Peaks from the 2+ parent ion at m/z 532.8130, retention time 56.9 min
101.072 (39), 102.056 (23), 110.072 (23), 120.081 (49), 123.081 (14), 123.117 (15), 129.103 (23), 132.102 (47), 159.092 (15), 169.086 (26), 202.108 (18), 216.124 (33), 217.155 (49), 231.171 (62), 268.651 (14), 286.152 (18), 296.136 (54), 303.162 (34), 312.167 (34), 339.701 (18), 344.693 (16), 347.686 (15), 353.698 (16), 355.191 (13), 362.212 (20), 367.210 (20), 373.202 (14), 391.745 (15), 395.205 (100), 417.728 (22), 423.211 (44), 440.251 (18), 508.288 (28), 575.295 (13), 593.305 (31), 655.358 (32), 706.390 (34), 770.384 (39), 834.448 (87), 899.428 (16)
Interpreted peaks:
m/z 101.072: imm Q
m/z 110.072: imm H
m/z 132.102: y1
m/z 231.171: y2
m/z 296.136: b3
m/z 344.693: b7-18(2+)
m/z 353.698: b7(2+)
m/z 367.210: a4
m/z 395.205: b4
m/z 417.728: b8(2+)
m/z 440.251: int(PTLQ)
m/z 575.295: b6-18
m/z 593.305: b6
m/z 706.390: b7
m/z 834.448: b8
Matches:
1. ASHVPTLQVL, probability 0.99
Matched intensity: 48%
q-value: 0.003
Observed mass: 1063.611 Da

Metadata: organism=Mus musculus. Heat-stabilized tissue extracted with 0.5% acetic acid or 6 M urea, 10 kDa MWCO filtration, C8 StageTips, no reduction/alkylation; nano-LC C18 160 min gradient on Q Exactive/QE HF, top6 HCD DDA. Experimental condition: material: brain; strain: C57BL/KS; genotype: Lepr db/+; health: lean control; time: age 15 weeks. Proteolytic digestion was not part of the sample preparation. The peptide ions were fragmented by HCD.